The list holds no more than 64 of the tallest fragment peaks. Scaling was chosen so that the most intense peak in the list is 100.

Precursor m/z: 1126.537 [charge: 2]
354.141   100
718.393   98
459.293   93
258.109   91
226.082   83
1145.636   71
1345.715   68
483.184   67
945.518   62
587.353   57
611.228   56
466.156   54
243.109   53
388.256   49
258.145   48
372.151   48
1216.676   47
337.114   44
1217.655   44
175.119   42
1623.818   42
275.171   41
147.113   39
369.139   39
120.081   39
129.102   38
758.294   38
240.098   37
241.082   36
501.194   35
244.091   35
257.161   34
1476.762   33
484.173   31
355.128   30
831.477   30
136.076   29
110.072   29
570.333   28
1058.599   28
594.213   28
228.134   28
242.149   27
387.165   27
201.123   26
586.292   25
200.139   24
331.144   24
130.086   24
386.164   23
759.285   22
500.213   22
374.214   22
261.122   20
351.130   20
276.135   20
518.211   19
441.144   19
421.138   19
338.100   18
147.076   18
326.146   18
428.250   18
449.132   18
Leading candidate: ENQEQFMEASLNIMQALQK - very high, 99%
Mods: none | Calculated mass: 2251.0613 Da | Matched intensity: 71% | Order taken from the database: E1-N2
Explained peaks: 120.081 = immonium F, 129.102 = y(1)-H2O, 130.086 = y(1)-NH3, 147.113 = y(1), 200.139 = int. LN-CO, 201.123 = int. SL, 226.082 = b(2)-H2O, 228.134 = int. LN, 240.098 = int. QE-H2O, 242.149 = int. LQ, 243.109 = int. NQ, 244.091 = b(2), 257.161 = y(2)-H2O, 258.109 = int. QE, 258.145 = y(2)-NH3, 275.171 = y(2), 276.135 = int. QF, 331.144 = int. MQA, 354.141 = b(3)-H2O, 355.128 = b(3)-NH3, 372.151 = b(3), 386.164 = int. QEQ, 388.256 = y(3), 428.250 = int. SLNI, 459.293 = y(4), 483.184 = b(4)-H2O, 484.173 = b(4)-NH3, 500.213 = int. NQEQ, 501.194 = b(4), 587.353 = y(5), 718.393 = y(6), 831.477 = y(7), 945.518 = y(8), 1058.599 = y(9), 1145.636 = y(10), 1216.676 = y(11), 1345.715 = y(12), 1476.762 = y(13), 1623.818 = y(14)

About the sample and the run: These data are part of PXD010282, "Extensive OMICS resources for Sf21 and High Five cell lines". Organisms in this study: Spodoptera frugiperda and Trichoplusia ni. Conditions of this sample: strain: Sf21; material: cells; extract: tryptic peptides, high pH reversed-phase prefractionated; method: MaxQuant Andromeda peak list, HCD FTMS. Proteolysis was carried out with trypsin. These are deconvoluted peaks, so an ion of higher charge, the precursor included, can appear at its 1+ m/z.